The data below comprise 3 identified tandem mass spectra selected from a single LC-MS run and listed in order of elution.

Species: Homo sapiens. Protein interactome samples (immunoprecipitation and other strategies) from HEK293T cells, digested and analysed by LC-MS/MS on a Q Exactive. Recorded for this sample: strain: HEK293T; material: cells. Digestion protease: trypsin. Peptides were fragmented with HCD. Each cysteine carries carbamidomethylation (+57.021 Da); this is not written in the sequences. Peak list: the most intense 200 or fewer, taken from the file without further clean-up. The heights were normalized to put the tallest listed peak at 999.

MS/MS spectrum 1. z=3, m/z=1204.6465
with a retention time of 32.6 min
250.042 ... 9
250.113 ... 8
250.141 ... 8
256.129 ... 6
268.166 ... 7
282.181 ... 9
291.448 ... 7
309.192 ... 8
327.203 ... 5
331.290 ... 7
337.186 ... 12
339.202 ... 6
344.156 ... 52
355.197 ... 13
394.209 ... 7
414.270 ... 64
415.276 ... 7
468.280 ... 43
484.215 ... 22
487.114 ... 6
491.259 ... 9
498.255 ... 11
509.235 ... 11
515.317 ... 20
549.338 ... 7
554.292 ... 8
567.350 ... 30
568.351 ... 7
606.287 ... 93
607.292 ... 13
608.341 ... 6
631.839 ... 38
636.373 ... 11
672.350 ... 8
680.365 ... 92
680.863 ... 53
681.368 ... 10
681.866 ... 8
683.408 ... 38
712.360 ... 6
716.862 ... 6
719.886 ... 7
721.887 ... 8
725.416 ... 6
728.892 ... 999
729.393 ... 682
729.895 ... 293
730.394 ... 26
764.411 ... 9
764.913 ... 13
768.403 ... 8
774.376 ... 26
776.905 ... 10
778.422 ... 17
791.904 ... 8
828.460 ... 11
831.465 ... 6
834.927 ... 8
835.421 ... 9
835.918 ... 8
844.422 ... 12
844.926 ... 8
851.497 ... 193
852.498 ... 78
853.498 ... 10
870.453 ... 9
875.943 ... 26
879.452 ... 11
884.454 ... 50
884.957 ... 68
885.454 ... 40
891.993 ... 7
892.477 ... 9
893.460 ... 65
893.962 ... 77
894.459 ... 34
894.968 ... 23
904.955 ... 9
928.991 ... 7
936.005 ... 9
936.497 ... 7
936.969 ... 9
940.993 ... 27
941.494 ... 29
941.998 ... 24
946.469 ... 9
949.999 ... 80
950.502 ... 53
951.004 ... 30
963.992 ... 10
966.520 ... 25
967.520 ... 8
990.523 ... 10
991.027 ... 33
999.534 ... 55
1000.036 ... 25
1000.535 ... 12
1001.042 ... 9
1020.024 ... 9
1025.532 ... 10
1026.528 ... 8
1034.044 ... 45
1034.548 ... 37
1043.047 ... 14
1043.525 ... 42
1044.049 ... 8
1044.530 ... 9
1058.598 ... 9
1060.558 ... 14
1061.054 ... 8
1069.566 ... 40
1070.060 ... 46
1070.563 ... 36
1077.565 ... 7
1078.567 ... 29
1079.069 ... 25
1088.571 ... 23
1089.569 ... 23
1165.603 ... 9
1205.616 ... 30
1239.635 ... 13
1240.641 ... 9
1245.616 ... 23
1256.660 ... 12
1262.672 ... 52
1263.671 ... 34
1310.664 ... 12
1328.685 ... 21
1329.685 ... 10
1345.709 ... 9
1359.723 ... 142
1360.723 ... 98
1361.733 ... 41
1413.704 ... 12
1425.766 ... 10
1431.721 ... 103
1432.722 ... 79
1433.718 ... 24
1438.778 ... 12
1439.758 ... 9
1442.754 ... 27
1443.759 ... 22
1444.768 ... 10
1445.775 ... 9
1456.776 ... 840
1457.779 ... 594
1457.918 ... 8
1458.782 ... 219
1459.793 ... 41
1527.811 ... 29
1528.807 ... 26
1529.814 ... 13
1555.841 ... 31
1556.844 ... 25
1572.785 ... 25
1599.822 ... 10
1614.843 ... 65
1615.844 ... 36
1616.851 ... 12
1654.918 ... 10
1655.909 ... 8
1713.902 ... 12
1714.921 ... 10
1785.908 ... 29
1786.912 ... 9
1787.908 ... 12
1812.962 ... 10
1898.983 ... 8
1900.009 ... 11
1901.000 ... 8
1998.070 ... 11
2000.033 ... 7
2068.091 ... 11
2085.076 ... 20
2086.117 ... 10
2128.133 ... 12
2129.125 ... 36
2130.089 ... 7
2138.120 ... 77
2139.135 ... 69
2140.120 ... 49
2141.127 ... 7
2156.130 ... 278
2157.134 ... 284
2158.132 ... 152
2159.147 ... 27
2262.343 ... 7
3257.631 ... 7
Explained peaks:
mz,ion
256.129,internal-PAS
268.166,internal-VPA
337.186,internal-PAPA
339.202,internal-QPL
344.156,b3
355.197,internal-SVPA
394.209,internal-PPAQ
414.270,y4
415.276,y4 13C
468.280,internal-PASVI
491.259,internal-PPPAQ
498.255,internal-PLSAE
509.235,internal-PPAQD
515.317,y5
554.292,b5
567.350,internal-PASVIV
568.351,internal-PASVIV 13C
606.287,internal-PPPAQD
607.292,internal-PPPAQD 13C
631.839,y13(2+)
680.365,y14(2+)
680.863,y14(2+) 13C
681.368,y14(2+) 13C2
681.866,y14(2+) 13C3
683.408,y7
712.360,b7
719.886,y15-H2O(2+)
728.892,y15(2+)
729.393,y15(2+) 13C
729.895,y15(2+) 13C2
730.394,y15(2+) 13C3
764.411,y16(2+)
764.913,y16(2+) 13C
851.497,y9
852.498,y9 13C
853.498,y9 13C2
884.454,b18-H2O(2+)
884.957,b18-H2O(2+) 13C
885.454,b18-H2O(2+) 13C2
893.460,b18(2+)
893.962,b18(2+) 13C
894.459,b18(2+) 13C2
894.968,b18(2+) 13C3
940.993,b19-H2O(2+)
941.494,b19-H2O(2+) 13C
941.998,b19-H2O(2+) 13C2
949.999,b19(2+)
950.502,b19(2+) 13C
951.004,b19(2+) 13C2
966.520,y10
967.520,y10 13C
990.523,b20-H2O(2+)
991.027,b20-NH3(2+)
999.534,b20(2+)
1000.036,b20(2+) 13C
1000.535,b20(2+) 13C2
1001.042,b20(2+) 13C3
1034.044,b21-H2O(2+)
1034.548,b21-H2O(2+) 13C
1043.047,b21(2+)
1069.566,b22-H2O(2+)
1070.060,b22-H2O(2+) 13C
1070.563,b22-H2O(2+) 13C2
1078.567,b22(2+)
1079.069,b22(2+) 13C
1245.616,b12
1262.672,y13
1263.671,y13 13C
1359.723,y14
1360.723,y14 13C
1361.733,y14 13C2
1413.704,b14-H2O
1431.721,b14
1432.722,b14 13C
1433.718,b14 13C2
1438.778,y15-H2O
1439.758,y15-NH3
1456.776,y15
1457.779,y15 13C
1458.782,y15 13C2
1459.793,y15 13C3
1527.811,y16
1528.807,y16 13C
1529.814,y16 13C2
1599.822,b16
1614.843,y17
1615.844,y17 13C
1616.851,y17 13C2
1713.902,y18
1785.908,b18
1786.912,b18 13C
1787.908,b18 13C2
1898.983,b19
1998.070,b20
2085.076,b21
2128.133,a22
2138.120,b22-H2O
2139.135,b22-H2O 13C
2156.130,b22
2157.134,b22 13C
2158.132,b22 13C2
2159.147,b22 13C3
Top hit: SQQPLSAEGPHLSVPASVIVSAPPPAQDPAPATPVAK - very likely
Theoretical neutral mass: 3610.8995 Da; Protein's organism: Homo sapiens

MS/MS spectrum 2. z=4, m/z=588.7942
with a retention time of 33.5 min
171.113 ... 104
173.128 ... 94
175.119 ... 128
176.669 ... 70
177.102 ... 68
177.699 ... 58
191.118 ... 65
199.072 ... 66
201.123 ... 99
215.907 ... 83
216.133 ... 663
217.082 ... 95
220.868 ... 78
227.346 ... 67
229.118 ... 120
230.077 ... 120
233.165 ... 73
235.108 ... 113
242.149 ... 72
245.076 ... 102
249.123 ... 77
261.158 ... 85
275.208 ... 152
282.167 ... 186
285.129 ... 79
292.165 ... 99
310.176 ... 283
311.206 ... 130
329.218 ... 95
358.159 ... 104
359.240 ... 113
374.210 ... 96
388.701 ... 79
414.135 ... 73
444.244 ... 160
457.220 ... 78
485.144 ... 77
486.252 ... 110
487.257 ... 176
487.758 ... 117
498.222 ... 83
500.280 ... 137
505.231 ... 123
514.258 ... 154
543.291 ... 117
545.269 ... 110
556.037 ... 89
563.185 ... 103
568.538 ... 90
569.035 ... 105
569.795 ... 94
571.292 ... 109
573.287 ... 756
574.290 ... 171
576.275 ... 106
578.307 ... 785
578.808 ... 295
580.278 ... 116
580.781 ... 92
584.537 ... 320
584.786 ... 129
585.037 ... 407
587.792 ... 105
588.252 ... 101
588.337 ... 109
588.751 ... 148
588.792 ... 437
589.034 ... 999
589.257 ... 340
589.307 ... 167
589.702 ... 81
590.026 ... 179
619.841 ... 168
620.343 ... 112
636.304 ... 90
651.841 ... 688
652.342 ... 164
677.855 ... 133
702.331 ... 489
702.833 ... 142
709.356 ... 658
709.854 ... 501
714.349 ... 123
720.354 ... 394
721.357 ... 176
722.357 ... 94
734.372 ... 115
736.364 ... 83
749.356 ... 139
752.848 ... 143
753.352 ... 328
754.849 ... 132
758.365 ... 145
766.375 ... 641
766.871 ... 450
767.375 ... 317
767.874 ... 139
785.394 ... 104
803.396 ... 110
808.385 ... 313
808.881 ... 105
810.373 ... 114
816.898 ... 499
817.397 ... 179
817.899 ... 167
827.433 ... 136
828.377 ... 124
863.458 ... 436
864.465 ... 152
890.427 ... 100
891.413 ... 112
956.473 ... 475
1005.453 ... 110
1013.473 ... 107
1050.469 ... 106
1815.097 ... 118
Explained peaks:
mz,ion
201.123,internal-LD-CO
216.133,b2
217.082,internal-DE-CO
229.118,internal-LD
230.077,internal-ND
245.076,internal-DE
249.123,internal-FT
275.208,y2
292.165,internal-YK
311.206,b3-H2O
329.218,b3
358.159,internal-LDE
444.244,b4
486.252,internal-KLDE
505.231,internal-LDEF
569.795,y9-NH3(2+)
573.287,b5
574.290,b5 13C
578.307,y9(2+)
578.808,y9(2+) 13C
584.537,precursor-NH3(4+)
584.786,precursor-NH3(4+) 13C
588.792,precursor(4+)
619.841,y10-CH4SO(2+)
620.343,y10-CH4SO(2+) 13C
651.841,y10(2+)
652.342,y10(2+) 13C
709.356,y11(2+)
709.854,y11(2+) 13C
714.349,y5
720.354,b6
721.357,b6 13C
722.357,b6 13C2
734.372,y12-CH4SO(2+)
754.849,b13-NH3(2+)
766.375,y12(2+)
766.871,y12(2+) 13C
767.375,y12(2+) 13C2
767.874,y12(2+) 13C3
803.396,b7-H2O
808.385,y13-NH3(2+)
808.881,y13-NH3(2+) 13C
816.898,y13(2+)
817.397,y13(2+) 13C
817.899,y13(2+) 13C2
827.433,y6
890.427,y14(2+)
956.473,y7
1050.469,b9
Top hit: SKLDEFTNDFAKELM[Oxidation]EYKK - near certain
Theoretical neutral mass: 2351.1355 Da; Protein's organism: Homo sapiens

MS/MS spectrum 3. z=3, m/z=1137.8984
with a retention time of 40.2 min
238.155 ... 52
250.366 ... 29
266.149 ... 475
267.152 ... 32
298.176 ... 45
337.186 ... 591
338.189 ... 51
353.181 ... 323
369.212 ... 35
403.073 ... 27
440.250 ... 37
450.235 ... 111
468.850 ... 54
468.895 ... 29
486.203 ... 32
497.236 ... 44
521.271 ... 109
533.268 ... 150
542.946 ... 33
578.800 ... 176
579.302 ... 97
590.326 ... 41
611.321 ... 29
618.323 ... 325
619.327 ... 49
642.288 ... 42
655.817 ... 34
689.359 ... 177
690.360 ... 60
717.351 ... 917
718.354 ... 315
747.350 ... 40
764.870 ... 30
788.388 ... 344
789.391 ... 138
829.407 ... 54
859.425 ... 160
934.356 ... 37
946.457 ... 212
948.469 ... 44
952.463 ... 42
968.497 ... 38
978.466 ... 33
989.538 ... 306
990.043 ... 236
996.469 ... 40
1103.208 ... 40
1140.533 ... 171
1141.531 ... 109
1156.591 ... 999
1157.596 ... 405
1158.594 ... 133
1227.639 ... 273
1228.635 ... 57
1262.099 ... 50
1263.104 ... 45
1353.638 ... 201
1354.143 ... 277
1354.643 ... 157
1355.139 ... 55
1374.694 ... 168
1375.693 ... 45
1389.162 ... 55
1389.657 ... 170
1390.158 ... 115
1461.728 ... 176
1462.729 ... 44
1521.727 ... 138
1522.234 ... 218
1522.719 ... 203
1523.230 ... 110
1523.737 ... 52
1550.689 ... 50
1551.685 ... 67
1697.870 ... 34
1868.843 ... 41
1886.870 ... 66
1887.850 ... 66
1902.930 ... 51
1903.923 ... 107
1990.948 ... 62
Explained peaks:
mz,ion
266.149,internal-PPA
267.152,internal-PPA 13C
298.176,internal-PLS
337.186,internal-PPAA
338.189,internal-PPAA 13C
353.181,b3-NH3
369.212,internal-APLS
440.250,internal-PLSAA
450.235,b4-NH3
497.236,internal-PSPQS
521.271,y11-H2O(2+)
533.268,y5
578.800,y12(2+)
579.302,y12(2+) 13C
618.323,b6-NH3
619.327,b6-NH3 13C
689.359,b7-NH3
690.360,b7-NH3 13C
717.351,y7
718.354,y7 13C
788.388,y8
789.391,y8 13C
859.425,y9
946.457,y10
1140.533,y23-NH3(2+)
1156.591,y12
1157.596,y12 13C
1158.594,y12 13C2
1227.639,y13
1228.635,y13 13C
1353.638,y27(2+)
1354.143,y27(2+) 13C
1354.643,y27(2+) 13C2
1355.139,y27(2+) 13C3
1374.694,y14
1375.693,y14 13C
1389.162,y28(2+)
1389.657,y28(2+) 13C
1390.158,y28(2+) 13C2
1461.728,y15
1462.729,y15 13C
1521.727,y31(2+)
1522.234,y31(2+) 13C
1902.930,y19
1903.923,y19 13C
Top hit: QLQPPAAPSPQSYGSPASWSFAPLSAAPSPSSSR - very likely
Theoretical neutral mass: 3410.6531 Da; Protein's organism: Homo sapiens